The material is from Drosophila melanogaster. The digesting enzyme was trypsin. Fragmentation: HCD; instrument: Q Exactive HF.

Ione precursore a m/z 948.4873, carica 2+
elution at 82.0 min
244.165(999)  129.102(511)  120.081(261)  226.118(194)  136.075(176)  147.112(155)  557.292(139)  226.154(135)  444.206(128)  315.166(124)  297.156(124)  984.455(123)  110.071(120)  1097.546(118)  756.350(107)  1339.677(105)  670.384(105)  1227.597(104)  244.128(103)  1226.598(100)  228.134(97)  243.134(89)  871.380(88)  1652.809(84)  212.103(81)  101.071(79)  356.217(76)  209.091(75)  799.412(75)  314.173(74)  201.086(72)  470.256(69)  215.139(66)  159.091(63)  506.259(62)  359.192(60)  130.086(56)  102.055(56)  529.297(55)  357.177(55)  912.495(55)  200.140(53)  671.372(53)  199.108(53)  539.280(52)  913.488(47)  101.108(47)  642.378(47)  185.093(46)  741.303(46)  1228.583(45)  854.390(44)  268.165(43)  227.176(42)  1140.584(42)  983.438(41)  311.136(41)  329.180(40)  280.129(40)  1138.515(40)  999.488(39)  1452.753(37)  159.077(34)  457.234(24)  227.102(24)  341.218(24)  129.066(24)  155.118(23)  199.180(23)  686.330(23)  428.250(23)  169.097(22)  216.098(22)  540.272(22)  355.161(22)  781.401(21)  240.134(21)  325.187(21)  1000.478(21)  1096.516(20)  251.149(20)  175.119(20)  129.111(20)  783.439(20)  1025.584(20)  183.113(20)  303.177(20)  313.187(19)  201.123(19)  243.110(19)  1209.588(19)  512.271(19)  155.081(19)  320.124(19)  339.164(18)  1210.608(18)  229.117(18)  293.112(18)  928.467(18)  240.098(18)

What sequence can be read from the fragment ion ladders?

With a charge of 2+, the precursor at m/z 948.4873 amounts to 1894.960 Da as a neutral molecule.

The y series goes from the C-terminus, and its starting value is water plus a proton (19.018):
y1 147.112: +128.094 = K
y2 244.165: +97.053 = P
y3 359.192: +115.027 = D
y4 506.259: +147.067 = F
y6 756.350: +250.091 = a gap that fits C + F, or S + Y (order open)
y7 871.380: +115.030 = D
y8 984.455: +113.075 = L/I
y9 1097.546: +113.091 = L/I
y10 1226.598: +129.052 = E
y11 1339.677: +113.079 = L/I
y12 1452.753: +113.076 = L/I
End of the y ladder to MH+: 443.21 = residues not identified by this step

With a proton (1.007) as the starting point, the b ladder from the N-terminus reads:
b2 244.128: +243.121 = a gap that fits D + K, or G + W, or R + S (order open)
b3 315.166: +71.038 = A
b4 444.206: +129.040 = E
b5 557.292: +113.086 = L/I
b6 670.384: +113.092 = L/I
b7 799.412: +129.028 = E
b8 912.495: +113.083 = L/I
b9 1025.584: +113.089 = L/I
b ion 1652.809: +627.225 = residues not identified by this step
Delta mass, final b ion to full peptide (MH+ minus water): 225.15 = a gap that fits K + P (order open)

These steps get as far as [243.121]AELLELLD[250.091]FDPK, leaving the gaps open. Leu and Ile weigh the same, so both are written L.

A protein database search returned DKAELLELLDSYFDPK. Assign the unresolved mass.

DK accounts for the 243.121 gap (calc. 243.122).
SY accounts for the 250.091 gap (calc. 250.095).
The peptide's calculated mass is 1894.956 Da.

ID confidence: 99%
Identified fragments: 101.108 is immonium K, 102.055 is immonium E, 120.081 is immonium F, 129.102 is y1-H2O, 130.086 is y1-NH3, 136.075 is immonium Y, 147.112 is y1, 199.180 is int LL-CO, 200.140 is int KA, 201.086 is int AE, 201.123 is int LD-CO, 215.139 is int EL-CO, 226.118 is b2-H2O, 226.154 is y2-H2O, 227.102 is b2-NH3, 227.176 is int LL, 229.117 is int LD, 243.134 is int EL, 244.128 is b2, 244.165 is y2, 297.156 is b3-H2O, 311.136 is int YF, 314.173 is int AEL, 315.166 is b3, 329.180 is int KAE, 356.217 is int ELL, 359.192 is y3, 444.206 is b4, 506.259 is y4, 529.297 is a5, 539.280 is b5-H2O, 540.272 is b5-NH3, 557.292 is b5, 642.378 is a6, 670.384 is b6, 756.350 is y6, 781.401 is b7-H2O, 799.412 is b7, 871.380 is y7, 912.495 is b8, 984.455 is y8, 1025.584 is b9, 1097.546 is y9, 1210.608 is b11-NH3, 1226.598 is y10, 1227.597 is y10 13C, 1339.677 is y11, 1452.753 is y12, 1652.809 is b14